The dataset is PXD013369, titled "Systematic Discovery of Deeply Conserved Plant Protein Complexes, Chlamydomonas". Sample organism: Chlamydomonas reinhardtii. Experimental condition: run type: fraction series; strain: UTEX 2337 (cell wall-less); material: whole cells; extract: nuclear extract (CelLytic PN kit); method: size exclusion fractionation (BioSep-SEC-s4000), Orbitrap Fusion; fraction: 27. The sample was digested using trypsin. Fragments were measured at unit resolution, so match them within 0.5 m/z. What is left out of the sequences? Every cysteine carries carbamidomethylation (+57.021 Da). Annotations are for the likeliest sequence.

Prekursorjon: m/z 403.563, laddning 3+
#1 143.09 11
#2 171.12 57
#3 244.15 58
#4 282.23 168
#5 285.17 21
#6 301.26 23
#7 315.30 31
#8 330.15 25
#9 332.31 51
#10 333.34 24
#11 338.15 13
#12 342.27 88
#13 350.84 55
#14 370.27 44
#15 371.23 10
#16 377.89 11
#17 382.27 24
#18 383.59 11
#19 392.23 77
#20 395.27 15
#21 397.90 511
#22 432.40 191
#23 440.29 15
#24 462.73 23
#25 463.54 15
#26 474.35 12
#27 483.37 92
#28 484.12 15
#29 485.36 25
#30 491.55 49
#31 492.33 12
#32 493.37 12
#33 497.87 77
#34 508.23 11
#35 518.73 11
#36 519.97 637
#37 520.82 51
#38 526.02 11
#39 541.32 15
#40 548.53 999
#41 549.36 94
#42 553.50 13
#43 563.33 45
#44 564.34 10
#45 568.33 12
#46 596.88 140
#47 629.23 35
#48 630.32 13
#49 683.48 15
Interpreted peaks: 171.12 b2, 244.15 y2, 285.17 b4, 342.27 y6^2, 370.27 a5, 397.90 parent-18^3, 462.73 y9^2, 483.37 b11^2, 491.55 y10^2, 519.97 y11^2, 548.53 y12^2
Best match: LGGGLGAPGREPK
Chance of being right: 99%
Formula: C52H89N17O16
Monoisotopic mass: 1207.6673 Da
Share of listed intensity explained: 65%
Backbone bonds with an ion: 6 of 12
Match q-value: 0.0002
Protein: Uncharacterized protein (CHLRE_16g656250v5, A8J8G5)
Position in protein: 239-251
Stretches of unproven order: L5-A7, P8-E11, P12-K13